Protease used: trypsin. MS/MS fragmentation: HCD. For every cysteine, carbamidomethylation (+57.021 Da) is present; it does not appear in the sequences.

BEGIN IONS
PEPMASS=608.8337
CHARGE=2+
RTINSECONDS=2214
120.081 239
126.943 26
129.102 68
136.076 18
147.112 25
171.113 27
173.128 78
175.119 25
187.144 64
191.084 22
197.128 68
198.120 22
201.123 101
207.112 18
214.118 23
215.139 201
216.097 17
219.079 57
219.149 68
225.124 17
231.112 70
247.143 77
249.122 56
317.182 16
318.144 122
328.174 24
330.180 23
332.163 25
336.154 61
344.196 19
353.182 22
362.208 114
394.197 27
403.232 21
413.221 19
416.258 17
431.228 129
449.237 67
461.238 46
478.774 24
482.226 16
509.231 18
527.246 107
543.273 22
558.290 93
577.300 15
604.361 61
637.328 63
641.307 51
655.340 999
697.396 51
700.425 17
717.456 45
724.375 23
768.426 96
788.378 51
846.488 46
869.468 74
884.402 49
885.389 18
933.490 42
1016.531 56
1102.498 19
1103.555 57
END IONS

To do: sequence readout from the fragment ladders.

Precursor record: m/z 608.8337 | charge 2+ | neutral mass 1215.653 Da.

y ions in order from the C-terminus, measured from water plus a proton (19.018):
y1 147.112: +128.094 = K
y 461.238: +314.126 = a gap that could be Q + W
y 558.290: +97.052 = P
y 655.340: +97.050 = P
y 768.426: +113.086 = L/I
y 869.468: +101.042 = T
y 1016.531: +147.063 = F
y 1103.555: +87.024 = S
Mass difference, last y ion to MH+: 113.11 = L/I

b series, read from the N-terminus, beginning at a proton (1.007):
b2 201.123: +200.116 = a gap that could be L/I + S, or T + V
b4 449.237: +248.114 = a gap that could be F + T

That gives LSFTLPP(314.126 Da)K; these steps do not settle the rest. L = Leu or Ile.

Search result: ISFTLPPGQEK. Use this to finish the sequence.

314.126 Da is GQE, whose residues add up to 314.123.
Calculated mass 1215.650 Da; observed 1215.653 Da.

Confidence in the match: very high
Labelled peaks: imm(F) 120.081; y_1-H2O+ 129.102; y_1+ 147.112; a_2+ 173.128; int. TL-CO 187.144; int. TL-H2O 197.128; b_2+ 201.123; int. TL 215.139; int. FT-H2O 231.112; int. FT 249.122; int. SFT-H2O 318.144; y_6++ 328.174; b_3-H2O+ 330.180; int. SFT 336.154; int. FTL-H2O 344.196; int. FTL 362.208; b_4-H2O+ 431.228; b_4+ 449.237; y_4+ 461.238; int. PPGQE 509.231; y_5+ 558.290; y_6-H2O+ 637.328; y_6+ 655.340; y_7+ 768.426; y_8+ 869.468; y_9+ 1016.531; y_10+ 1103.555